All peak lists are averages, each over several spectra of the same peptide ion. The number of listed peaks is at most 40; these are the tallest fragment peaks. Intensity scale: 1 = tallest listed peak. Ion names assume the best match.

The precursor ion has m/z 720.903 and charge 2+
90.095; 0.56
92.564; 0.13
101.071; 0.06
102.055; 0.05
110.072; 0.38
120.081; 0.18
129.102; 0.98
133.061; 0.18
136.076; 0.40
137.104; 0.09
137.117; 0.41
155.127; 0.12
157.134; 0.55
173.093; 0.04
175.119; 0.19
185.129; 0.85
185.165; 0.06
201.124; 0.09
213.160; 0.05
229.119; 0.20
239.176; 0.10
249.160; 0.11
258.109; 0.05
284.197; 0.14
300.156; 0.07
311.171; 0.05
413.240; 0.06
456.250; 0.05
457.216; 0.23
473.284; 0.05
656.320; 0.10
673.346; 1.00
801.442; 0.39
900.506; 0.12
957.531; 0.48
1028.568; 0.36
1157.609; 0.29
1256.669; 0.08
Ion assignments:
* 175.119 = y1 +R
* 473.284 = y5
* 673.346 = y7 +PC
* 801.442 = y8 +K
* 900.506 = y9 +V
* 957.531 = y10 +G
* 1028.568 = y11 +A
* 1157.609 = y12 +E
* 1256.669 = y13 +V
* 185.129 = b2 +AL
* 284.197 = b3 +V
* 413.240 = b4 +E
* 656.320 = y7-NH3
* 157.134 = a2
* 185.165 = LV-CO internal
* 201.124 = VE-CO internal
* 213.160 = LV internal
* 229.119 = VE internal
* 258.109 = EAG internal
* 300.156 = VEA internal
* 102.055 = imm. E
Call: ALVEAGVKPCGLGAR (99%)
PTMs: none
Molecular formula: C62H109N19O18S
Calculated monoisotopic mass: 1439.7919 Da
Source protein: Aminomethyltransferase (gcvT, P27248)
Location: 210-224
Organism: Escherichia coli
Stretches of unproven order: A1-L2, P9-C10, G11-A14

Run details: The sample analysed here came from Escherichia coli. The method of fragmentation was HCD.